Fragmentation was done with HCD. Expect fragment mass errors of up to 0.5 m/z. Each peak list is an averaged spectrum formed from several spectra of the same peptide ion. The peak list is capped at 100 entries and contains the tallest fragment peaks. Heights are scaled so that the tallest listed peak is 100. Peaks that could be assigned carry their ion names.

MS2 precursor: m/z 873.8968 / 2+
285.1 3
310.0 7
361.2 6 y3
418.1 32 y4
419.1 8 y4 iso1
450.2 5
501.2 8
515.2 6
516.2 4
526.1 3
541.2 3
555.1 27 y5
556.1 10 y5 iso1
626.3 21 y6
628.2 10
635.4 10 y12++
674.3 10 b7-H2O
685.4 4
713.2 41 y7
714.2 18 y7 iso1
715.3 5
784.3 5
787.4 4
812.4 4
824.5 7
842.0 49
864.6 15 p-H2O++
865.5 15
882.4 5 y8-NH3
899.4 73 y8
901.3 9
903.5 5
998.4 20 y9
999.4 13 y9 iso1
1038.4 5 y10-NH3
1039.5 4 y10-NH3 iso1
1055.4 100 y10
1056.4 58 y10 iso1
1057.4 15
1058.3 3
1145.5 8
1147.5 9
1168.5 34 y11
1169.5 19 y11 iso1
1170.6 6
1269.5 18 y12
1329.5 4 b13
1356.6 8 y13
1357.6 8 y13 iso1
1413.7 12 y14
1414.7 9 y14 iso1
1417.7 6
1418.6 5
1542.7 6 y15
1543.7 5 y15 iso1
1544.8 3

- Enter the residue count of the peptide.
  The peptide has 17 residues.

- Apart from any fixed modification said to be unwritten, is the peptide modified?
  Yes. What should be reported: oxidation on M2.

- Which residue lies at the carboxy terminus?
  Arginine [R].

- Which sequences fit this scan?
  GM[Oxidation]EGSTLGVWSAHGEGR [99%]

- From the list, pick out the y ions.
  y3, y4, y5, y6, y7, y8, y9, y10, y11, y12, y13, y14 and y15.

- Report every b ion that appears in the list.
  b13.

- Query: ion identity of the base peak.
  For m/z 1055.4, the assignment is y10: the last 10 residues (GVWSAHGEGR), charge 1+.

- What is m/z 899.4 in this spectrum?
  mz=899.4; ion=y8; description=the last 8 residues (WSAHGEGR), charge 1+